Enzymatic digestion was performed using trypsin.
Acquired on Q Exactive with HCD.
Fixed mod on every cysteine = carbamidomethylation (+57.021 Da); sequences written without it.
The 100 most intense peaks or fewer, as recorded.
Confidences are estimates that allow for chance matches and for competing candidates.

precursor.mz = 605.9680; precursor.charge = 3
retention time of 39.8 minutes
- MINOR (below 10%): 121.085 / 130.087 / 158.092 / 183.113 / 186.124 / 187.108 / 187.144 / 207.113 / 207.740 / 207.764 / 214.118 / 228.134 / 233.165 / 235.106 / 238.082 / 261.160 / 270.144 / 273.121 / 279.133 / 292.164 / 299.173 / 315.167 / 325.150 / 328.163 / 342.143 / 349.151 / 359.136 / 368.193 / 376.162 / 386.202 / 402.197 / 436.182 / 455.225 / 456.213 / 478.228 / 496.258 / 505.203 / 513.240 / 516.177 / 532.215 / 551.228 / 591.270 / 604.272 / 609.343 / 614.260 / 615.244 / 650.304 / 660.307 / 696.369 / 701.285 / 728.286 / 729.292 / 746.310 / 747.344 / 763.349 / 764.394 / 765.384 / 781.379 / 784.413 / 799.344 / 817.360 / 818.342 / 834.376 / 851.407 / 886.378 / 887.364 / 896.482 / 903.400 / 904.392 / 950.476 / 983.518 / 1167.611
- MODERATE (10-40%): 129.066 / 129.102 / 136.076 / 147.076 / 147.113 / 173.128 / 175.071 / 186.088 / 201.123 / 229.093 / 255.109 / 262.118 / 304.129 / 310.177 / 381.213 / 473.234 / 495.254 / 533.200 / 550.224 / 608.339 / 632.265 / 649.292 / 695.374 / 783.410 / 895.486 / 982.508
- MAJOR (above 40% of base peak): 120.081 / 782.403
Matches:
- SSFNNVNASISSINAYK, probability 99%
Mods: none
Error: +1.3 ppm
Explained intensity: 75%
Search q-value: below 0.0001
Precursor neutral mass: 1814.882 Da
Stretches of unproven order: F3-N4, N7-A8
Fragment ions:
782.403,y7
120.081,imm(F)
783.410,y7+i
495.254,y4
695.374,y6
147.076,a2
173.128,internal-SI-28
175.071,b2
895.486,y8
550.224,b5
310.177,y2
649.292,b6
147.113,y1
608.339,y5
381.213,y3
201.123,internal-SI
186.088,internal-NA
129.102,y1-18
229.093,internal-NN
632.265,b6-17
304.129,b3-18
533.200,b5-17
136.076,imm(Y)
255.109,internal-NAS-18
262.118,internal-FN
130.087,y1-17
896.482,y8+i
784.413,y7+2i
214.118,internal-NV
376.162,internal-FNN
349.151,internal-SFN
158.092,internal-NA-28
328.163,internal-NNV
436.182,b4
834.376,b8
386.202,internal-NASI
228.134,internal-IN
299.173,internal-INA
746.310,b7-17
609.343,y5+i
496.258,y4+i
903.400,b9-18
315.167,internal-SIN
207.113,internal-SF-28
186.124,internal-NV-28
478.228,y4-17
235.106,internal-SF
532.215,b5-18
121.085,imm(F)+i
183.113,internal-SI-18
551.228,b5+i
273.121,internal-NAS
292.164,y2-18
402.197,internal-SSIN
765.384,y7-17
764.394,y7-18